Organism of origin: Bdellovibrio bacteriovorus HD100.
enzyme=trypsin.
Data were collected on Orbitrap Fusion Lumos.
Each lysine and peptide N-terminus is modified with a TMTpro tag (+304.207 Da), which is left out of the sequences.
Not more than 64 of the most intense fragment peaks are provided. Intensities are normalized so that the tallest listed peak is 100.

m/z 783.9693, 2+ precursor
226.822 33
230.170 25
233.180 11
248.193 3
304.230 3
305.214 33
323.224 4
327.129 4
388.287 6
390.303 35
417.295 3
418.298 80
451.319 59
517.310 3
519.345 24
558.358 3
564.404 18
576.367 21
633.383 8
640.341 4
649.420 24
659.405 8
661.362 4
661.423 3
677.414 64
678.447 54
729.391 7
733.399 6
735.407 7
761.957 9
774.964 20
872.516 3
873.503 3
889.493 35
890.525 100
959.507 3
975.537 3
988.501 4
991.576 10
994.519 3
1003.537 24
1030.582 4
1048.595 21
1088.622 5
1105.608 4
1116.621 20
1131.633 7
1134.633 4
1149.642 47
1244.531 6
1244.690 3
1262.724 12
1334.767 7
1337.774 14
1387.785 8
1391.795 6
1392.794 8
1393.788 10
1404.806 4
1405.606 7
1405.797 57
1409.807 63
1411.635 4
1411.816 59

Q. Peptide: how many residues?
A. It has 9 residues.

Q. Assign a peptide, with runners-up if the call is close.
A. ITGTPDNLK
Confidence: almost certain

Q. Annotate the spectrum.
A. intact tag 305.214, internal PDN 327.129, a1 390.303, b1 418.298, y1 451.319, b2 519.345, b3-H2O 558.358, y2 564.404, b3 576.367, a4 649.420, b4-H2O 659.405, y3-NH3 661.423, b4 677.414, y3 678.447, p-H2O^2 774.964, y5-H2O 872.516, y5-NH3 873.503, b6 889.493, y5 890.525, a7 975.537, y6 991.576, b7 1003.537, y7-H2O 1030.582, y7 1048.595, a8 1088.622, b8 1116.621, y8-H2O 1131.633, y8 1149.642

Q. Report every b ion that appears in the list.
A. b1, b2, b3, b4, b6, b7 and b8.

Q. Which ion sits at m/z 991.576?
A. The annotation at m/z 991.576 is y6, which stands for the last 6 residues (TPDNLK), charge 1+.

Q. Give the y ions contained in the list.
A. y1, y2, y3, y5, y6, y7 and y8.